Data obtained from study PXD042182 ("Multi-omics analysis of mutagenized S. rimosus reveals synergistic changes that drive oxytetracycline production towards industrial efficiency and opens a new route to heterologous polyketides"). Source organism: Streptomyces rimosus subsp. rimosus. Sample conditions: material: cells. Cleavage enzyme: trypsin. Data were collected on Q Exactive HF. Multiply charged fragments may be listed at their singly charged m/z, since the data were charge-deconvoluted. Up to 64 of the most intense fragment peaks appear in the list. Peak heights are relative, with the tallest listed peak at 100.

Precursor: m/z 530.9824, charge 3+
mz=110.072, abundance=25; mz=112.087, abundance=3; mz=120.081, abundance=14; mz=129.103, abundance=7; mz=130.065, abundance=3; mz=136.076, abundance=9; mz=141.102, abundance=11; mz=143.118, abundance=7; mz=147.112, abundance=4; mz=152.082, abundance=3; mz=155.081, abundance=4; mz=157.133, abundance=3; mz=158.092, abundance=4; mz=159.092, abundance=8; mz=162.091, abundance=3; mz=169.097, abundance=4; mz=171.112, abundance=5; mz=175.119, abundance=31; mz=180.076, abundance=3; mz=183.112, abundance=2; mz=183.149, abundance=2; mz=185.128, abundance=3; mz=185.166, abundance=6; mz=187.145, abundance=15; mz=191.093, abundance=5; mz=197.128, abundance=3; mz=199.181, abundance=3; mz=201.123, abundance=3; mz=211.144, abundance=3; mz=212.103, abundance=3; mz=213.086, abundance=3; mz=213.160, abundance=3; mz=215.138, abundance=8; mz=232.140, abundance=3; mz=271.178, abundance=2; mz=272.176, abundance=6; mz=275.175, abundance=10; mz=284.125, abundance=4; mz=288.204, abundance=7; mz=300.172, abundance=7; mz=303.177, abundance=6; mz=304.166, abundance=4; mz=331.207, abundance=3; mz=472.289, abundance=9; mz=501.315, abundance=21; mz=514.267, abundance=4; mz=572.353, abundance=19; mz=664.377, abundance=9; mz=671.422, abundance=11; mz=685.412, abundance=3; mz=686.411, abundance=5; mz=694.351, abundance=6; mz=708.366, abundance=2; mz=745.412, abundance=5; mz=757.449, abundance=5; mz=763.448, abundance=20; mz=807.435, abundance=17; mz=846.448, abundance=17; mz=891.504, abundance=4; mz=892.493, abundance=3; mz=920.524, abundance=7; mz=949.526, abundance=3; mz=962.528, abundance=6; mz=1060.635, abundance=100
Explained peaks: 175.119 y1, 232.140 y2, 331.207 y3, 501.315 y5, 572.353 y6, 671.422 y7, 213.160 b2, 694.351 b7, 807.435 b8, 920.524 b9, 158.092 y1-17, 185.166 a2, 110.072 imm. H, 112.087 imm. R-17
Likeliest peptide: VLGHATDLIVAGIVGR, 99%
Molecular formula: C71H123N21O20
Precursor error: +0.0 ppm
Share of listed intensity explained: 29%
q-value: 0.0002
Organism: Streptomyces rimosus
Stretches of unproven order: V1-L2, G3-D7, G12-I13